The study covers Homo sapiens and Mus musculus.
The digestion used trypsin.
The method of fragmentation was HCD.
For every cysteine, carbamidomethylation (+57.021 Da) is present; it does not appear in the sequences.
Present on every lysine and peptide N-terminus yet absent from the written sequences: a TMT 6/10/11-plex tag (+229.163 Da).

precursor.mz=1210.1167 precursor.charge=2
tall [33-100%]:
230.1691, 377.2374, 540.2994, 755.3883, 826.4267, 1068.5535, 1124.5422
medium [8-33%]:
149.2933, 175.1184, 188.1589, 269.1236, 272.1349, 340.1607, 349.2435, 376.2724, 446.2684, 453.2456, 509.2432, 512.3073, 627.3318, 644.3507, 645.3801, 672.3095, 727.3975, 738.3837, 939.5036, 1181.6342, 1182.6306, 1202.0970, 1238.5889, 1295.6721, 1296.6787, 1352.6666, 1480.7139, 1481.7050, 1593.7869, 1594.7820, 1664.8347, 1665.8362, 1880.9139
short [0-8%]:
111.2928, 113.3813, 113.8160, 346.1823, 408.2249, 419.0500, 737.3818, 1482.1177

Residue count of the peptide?
Peptide length = 19 residues.

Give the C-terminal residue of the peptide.
It is arginine (R).

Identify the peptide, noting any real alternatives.
FYSQAIELNPGNAIYYGNR [very strong, 99%]

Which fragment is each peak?
mz,ion
175.1184,y1
346.1823,y3
509.2432,y4
672.3095,y5
1124.5422,y10
1238.5889,y11
1480.7139,y13
1593.7869,y14
1664.8347,y15
377.2374,b1
540.2994,b2
627.3318,b3
755.3883,b4
826.4267,b5
939.5036,b6
1068.5535,b7
1181.6342,b8
1295.6721,b9
272.1349,y2-NH3
737.3818,b4-H2O
349.2435,a1
512.3073,a2
727.3975,a4
269.1236,internal-NPG
340.1607,internal-PGNA
453.2456,internal-PGNAI
230.1691,tag ion
1182.6306,b8 isotope
1296.6787,b9 isotope
1594.7820,y14 isotope
1665.8362,y15 isotope

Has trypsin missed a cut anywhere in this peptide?
There are none.